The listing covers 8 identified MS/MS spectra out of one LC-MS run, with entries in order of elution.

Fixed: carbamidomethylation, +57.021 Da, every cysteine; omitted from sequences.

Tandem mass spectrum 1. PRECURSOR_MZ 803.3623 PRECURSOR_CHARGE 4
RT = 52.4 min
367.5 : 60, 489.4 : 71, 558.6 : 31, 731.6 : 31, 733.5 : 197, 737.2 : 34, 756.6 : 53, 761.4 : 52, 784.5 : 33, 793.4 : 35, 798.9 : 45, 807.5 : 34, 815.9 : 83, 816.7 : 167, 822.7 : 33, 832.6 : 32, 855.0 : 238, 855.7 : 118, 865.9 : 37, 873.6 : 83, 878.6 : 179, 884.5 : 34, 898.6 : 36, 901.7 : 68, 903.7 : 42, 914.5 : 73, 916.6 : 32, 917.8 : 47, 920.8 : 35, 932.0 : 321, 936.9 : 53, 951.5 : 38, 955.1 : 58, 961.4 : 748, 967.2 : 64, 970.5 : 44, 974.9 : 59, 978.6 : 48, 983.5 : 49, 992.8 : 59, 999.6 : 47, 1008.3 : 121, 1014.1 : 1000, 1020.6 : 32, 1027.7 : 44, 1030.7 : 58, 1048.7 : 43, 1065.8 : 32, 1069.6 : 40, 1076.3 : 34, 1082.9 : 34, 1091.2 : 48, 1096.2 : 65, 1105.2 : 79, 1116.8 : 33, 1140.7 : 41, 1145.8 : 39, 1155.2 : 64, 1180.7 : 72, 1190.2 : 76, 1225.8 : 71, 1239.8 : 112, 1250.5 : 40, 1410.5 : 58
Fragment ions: 489.4 (y4); 1030.7 (y9); 815.9 (y14^2+); 873.6 (y15^2+); 878.6 (y23^3+); 932.0 (y24^3+); 1014.1 (y26^3+); 961.4 (b17^2+); 1091.2 (b19^2+); 1190.2 (b21^2+); 1239.8 (b22^2+); 1008.3 (y26-H2O^3+); 733.5 (y6 or b13^2+); 816.7 (y21-H2O^3+ or y21-NH3^3+); 855.0 (b15^2+ or y22^3+)
Hits:
1) AVCSCAPGYRLDDDQRGCVPTVPFPCGR 0.90
Molecular formula: C133H208N42O43S4; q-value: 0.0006; Taxon: Pogona vitticeps; Order not shown by the fragments: A1-V2, C3-S4, A6-D13, Q15-G17, C18-V19, P20-T21, P23-F24, P25-R28

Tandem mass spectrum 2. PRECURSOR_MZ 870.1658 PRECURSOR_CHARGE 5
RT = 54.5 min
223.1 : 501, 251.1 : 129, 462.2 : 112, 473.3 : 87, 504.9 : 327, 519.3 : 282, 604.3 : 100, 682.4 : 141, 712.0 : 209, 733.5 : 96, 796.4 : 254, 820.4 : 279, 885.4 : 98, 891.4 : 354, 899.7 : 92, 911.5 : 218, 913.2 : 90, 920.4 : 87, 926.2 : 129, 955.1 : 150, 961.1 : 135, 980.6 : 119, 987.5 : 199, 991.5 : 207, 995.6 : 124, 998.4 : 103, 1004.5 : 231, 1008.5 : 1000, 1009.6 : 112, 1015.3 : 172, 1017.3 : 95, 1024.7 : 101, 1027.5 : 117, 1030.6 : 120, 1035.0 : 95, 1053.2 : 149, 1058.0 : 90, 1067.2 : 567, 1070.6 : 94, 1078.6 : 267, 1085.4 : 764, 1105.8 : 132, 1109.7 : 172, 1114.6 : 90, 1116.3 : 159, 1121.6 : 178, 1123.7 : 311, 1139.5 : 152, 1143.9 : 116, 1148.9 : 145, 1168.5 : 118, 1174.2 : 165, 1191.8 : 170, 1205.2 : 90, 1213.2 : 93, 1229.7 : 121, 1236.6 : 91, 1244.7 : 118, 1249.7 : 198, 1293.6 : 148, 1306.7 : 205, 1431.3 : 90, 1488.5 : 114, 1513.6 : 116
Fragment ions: 462.2 (y4); 519.3 (y5); 682.4 (y6); 796.4 (y7); 911.5 (y8); 1008.5 (y9); 504.9 (y9^2+); 1121.6 (y10); 1236.6 (y11); 1513.6 (y14); 733.5 (y20^3+); 995.6 (y26^3+); 1085.4 (y29^3+); 251.1 (b2); 1123.7 (b19^2+); 991.5 (y9-NH3); 223.1 (a2); 1293.6 (y12 or y34-H2O^3+); 1009.6 (y9 iso1)
Hits:
1) SYNSYNDSYPDGHDSQYRPFMGHDGYGDLPDNYGSLSR 0.99
Molecular formula: C188H256N52O67S; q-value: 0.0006; Taxon: Pogona vitticeps; Order not shown by the fragments: S1-Y2, N3-Y9, P10-G12, H13-R18, F20-D24, G25-G27, S35-R38

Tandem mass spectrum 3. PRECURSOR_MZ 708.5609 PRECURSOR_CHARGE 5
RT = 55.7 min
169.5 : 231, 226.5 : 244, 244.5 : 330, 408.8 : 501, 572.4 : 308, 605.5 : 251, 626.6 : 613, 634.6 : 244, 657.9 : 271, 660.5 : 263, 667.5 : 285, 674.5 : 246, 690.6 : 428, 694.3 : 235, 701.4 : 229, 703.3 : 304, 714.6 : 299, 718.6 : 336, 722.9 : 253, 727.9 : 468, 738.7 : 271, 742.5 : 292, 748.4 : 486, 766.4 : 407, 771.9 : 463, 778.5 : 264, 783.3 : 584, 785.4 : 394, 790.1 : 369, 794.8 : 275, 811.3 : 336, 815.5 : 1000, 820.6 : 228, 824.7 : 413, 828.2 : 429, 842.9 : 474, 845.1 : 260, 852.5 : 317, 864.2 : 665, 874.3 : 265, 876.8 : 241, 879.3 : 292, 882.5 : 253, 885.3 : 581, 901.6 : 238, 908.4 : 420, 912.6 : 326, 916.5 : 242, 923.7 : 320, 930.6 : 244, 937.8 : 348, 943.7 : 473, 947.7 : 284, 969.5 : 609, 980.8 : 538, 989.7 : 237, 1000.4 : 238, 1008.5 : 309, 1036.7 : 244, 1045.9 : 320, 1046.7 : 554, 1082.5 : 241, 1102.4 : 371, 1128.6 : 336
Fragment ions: 718.6 (y6); 815.5 (y7); 943.7 (y9); 1128.6 (y11); 864.2 (y17^2+); 845.1 (y23^3+); 701.4 (y6-NH3); 778.5 (b9-NH3); 989.7 (b11-H2O); 244.5 (y2 or b3); 605.5 (b17^3+ or y12-H2O^2+)
Hits:
1) ATAPAPAKSIVVDFFHCPPPHAVGQGAPSLHHPQ 0.90
Molecular formula: C161H240N46O43S; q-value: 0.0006; Taxon: Pogona vitticeps; Order not shown by the fragments: A1-V11, V12-C17, P18-V23, G24-Q25, G26-A27, S29-Q34

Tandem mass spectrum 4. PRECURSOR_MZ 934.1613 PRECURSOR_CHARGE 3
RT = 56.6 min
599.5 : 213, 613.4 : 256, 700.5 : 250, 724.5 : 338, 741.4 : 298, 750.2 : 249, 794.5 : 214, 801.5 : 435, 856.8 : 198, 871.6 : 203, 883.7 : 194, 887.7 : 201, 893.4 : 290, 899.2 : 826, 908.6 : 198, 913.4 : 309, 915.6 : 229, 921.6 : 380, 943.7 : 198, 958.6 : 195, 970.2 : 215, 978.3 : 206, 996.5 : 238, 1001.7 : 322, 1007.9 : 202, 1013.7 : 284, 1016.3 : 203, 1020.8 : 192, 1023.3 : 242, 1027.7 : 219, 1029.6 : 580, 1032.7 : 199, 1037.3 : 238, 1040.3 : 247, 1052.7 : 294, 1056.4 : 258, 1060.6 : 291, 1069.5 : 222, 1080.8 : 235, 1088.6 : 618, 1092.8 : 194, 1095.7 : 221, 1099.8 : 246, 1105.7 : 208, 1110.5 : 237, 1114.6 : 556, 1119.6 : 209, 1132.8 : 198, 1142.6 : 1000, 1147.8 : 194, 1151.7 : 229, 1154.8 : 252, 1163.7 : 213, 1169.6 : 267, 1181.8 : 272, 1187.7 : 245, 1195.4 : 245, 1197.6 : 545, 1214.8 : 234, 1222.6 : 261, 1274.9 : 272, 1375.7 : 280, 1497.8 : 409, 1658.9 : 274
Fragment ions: 613.4 (y6); 700.5 (y7); 801.5 (y8); 1001.7 (y10); 1088.6 (y11); 1187.7 (y12); 1274.9 (y13); 1375.7 (y14); 1658.9 (y17); 943.7 (y19^2+); 741.4 (b6); 915.6 (b8); 1029.6 (b9); 1142.6 (b10); 856.8 (b16^2+); 1222.6 (b11-NH3); 1114.6 (a10); 1169.6 (b23-H2O^2+ or y12-H2O)
Hits:
1) RQDDLISSNIPSVTSVSTVTSPAGLQK 0.90
Molecular formula: C118H202N34O44; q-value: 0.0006; Taxon: Pogona vitticeps; Order not shown by the fragments: R1-I6, P11-V13, T18-V19, P22-K27

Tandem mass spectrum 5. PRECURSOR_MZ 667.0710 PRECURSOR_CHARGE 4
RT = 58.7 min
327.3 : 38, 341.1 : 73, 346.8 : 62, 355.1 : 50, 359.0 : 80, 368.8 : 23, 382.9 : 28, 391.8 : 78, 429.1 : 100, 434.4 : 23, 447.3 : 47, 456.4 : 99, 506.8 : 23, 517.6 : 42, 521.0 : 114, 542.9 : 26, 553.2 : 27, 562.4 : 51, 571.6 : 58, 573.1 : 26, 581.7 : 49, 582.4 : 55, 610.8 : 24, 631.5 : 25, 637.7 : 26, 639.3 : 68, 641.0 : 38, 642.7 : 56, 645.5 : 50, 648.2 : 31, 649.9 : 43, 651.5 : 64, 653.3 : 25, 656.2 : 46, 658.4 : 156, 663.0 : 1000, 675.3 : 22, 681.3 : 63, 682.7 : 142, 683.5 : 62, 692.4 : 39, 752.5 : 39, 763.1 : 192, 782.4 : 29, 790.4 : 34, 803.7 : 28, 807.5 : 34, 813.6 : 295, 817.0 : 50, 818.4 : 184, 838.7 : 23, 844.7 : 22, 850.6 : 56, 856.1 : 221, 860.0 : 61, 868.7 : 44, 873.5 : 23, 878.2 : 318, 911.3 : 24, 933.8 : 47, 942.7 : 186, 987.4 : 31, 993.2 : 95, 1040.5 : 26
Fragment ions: 692.4 (y5); 807.5 (y6); 682.7 (y11^2+); 763.1 (y12^2+); 813.6 (y13^2+); 878.2 (y14^2+); 942.7 (y15^2+); 993.2 (y16^2+); 818.4 (y20^3+); 856.1 (y21^3+); 681.3 (b6); 782.4 (b7); 911.3 (b8); 456.4 (b8^2+); 1040.5 (b9); 521.0 (b9^2+)
Hits:
1) VNSRSHTEETCSDELIDFLRTR 0.99
Molecular formula: C109H177N35O41S; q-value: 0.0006; Taxon: Pogona vitticeps; Order not shown by the fragments: S3-H6, S12-I16, F18-R22

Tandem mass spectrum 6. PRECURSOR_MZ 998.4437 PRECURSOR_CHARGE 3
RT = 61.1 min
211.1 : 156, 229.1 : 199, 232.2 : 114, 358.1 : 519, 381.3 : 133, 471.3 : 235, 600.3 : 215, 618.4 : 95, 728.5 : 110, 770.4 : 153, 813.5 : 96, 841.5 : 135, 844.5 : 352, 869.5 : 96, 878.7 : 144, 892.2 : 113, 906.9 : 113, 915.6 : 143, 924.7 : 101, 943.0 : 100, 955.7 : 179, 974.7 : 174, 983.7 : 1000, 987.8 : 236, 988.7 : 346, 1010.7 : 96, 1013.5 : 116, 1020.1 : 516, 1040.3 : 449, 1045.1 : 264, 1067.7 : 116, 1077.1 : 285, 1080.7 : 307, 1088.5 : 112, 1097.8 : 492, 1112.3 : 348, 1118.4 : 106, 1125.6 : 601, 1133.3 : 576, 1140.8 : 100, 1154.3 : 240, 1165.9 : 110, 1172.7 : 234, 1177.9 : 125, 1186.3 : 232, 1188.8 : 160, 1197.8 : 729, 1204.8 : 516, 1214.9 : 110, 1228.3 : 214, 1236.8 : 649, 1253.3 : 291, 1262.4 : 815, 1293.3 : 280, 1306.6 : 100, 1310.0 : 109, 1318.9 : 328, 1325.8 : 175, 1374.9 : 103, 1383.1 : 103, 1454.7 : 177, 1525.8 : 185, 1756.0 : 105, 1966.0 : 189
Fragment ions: 232.2 (y2); 906.9 (y17^2+); 1020.1 (y19^2+); 1077.1 (y20^2+); 1112.3 (y21^2+); 1186.3 (y22^2+); 1236.8 (y23^2+); 1293.3 (y24^2+); 770.4 (b7); 841.5 (b8); 1080.7 (b20^2+); 381.3 (a4); 813.5 (a8)
Hits:
1) GFGFITFANPENASDAM[Oxidation]RAM[Oxidation]NGESVDGR 0.90
Molecular formula: C125H189N37O45S2; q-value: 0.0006; Taxon: Pogona vitticeps; Order not shown by the fragments: G1-F4, P10-E11, N12-M20, N21-D26, G27-R28

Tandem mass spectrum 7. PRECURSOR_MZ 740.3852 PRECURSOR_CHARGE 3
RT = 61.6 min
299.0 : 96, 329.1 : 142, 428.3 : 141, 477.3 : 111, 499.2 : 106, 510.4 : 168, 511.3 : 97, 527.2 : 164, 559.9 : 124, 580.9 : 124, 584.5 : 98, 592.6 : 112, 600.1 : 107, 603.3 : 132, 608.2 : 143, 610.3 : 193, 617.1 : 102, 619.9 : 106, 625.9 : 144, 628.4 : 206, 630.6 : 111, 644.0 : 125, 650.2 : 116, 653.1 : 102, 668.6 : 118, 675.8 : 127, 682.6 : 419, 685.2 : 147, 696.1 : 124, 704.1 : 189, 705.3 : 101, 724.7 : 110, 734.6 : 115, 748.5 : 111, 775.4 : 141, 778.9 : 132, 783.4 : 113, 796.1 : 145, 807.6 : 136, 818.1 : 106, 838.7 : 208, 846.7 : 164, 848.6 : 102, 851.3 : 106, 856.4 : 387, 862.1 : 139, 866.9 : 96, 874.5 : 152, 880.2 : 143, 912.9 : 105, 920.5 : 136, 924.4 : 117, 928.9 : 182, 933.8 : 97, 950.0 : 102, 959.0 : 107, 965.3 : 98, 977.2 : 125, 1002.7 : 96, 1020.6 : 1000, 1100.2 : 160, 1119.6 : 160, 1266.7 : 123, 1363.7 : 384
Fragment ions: 1020.6 (y8); 1119.6 (y9); 1266.7 (y10); 1363.7 (y11); 682.6 (y11^2+); 329.1 (b3); 428.3 (b4); 527.2 (b5); 628.4 (b6); 856.4 (b8); 477.3 (b9^2+); 610.3 (b6-H2O); 734.6 (parent-H2O^3+)
Hits:
1) CPAVVTPMPFVPTHYYIVK 0.99
Molecular formula: C106H159N23O25S2; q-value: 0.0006; Taxon: Pogona vitticeps; Order not shown by the fragments: C1-A3, P7-M8, P12-K19

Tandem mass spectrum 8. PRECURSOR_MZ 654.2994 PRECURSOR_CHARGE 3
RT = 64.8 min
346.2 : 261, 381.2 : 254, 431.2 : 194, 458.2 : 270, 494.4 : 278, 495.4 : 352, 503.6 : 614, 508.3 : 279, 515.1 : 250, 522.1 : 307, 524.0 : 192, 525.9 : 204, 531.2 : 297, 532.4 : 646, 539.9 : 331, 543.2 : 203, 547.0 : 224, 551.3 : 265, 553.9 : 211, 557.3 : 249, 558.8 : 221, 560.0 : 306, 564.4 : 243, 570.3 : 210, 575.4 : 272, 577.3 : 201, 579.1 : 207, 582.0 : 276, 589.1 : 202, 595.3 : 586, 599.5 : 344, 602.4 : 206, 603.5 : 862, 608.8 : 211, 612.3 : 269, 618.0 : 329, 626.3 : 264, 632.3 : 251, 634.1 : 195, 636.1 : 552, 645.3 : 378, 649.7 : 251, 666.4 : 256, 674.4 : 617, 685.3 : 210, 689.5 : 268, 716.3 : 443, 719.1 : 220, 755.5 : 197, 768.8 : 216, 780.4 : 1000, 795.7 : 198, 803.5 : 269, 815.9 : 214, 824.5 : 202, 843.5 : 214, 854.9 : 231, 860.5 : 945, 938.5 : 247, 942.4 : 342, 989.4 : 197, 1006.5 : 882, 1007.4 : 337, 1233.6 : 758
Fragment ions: 508.3 (y4); 595.3 (y5); 666.4 (y6); 780.4 (y7); 1006.5 (y9); 503.6 (y9^2+); 577.3 (y5-H2O); 989.4 (y9-NH3); 381.2 (a4); 1007.4 (y9 iso1)
Hits:
1) GFGFITFANPENASDAM[Oxidation]R 0.90
Molecular formula: C86H125N23O28S; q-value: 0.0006; Taxon: Pogona vitticeps; Order not shown by the fragments: G1-N9, P10-E11, D15-R18

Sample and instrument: Species of origin: Pogona vitticeps. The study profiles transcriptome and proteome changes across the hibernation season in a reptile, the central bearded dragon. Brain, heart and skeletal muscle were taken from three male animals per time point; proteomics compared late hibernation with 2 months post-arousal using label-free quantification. The digestion used trypsin. Data acquired on Orbitrap Fusion Lumos. Fragment m/z values are accurate only to about 0.5.